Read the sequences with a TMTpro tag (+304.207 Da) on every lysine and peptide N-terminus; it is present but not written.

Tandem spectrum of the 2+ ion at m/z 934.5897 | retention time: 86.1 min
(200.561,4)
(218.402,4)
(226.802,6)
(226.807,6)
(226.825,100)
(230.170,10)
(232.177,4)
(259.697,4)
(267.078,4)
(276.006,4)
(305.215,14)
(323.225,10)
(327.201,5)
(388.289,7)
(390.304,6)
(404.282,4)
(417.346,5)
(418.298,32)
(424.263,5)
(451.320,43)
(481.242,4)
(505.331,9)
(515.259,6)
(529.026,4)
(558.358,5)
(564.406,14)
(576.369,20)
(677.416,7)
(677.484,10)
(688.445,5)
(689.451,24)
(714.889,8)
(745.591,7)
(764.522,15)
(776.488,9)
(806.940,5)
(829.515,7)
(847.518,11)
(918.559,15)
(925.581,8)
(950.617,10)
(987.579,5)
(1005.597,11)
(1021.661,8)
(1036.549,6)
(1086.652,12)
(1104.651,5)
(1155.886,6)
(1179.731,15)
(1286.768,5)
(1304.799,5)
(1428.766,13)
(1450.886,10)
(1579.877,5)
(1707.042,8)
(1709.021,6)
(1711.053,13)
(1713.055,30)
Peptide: ISAISAASVSLLK
Certainty: very strong, 99%
Chemical formula: C72[13C]14H152N16[15N]4O24 | Theoretical neutral mass: 1867.1639 Da | Matched intensity: 50%
Fragment ions:
intact tag: 305.215
a1: 390.304
b1: 418.298
y1: 451.320
b2: 505.331
b3-H2O: 558.358
y2: 564.406
b3: 576.369
y3: 677.484
b4: 689.451
y4: 764.522
b5: 776.488
b6-H2O: 829.515
b6: 847.518
b7: 918.559
p-H2O++: 925.581
y6: 950.617
b8-H2O: 987.579
b8: 1005.597
y7: 1021.661
b9-H2O: 1086.652
b9: 1104.651
y9: 1179.731
b11-H2O: 1286.768
y12: 1450.886

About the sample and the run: Protein digestion was performed with trypsin. Which instrument? Orbitrap Fusion Lumos.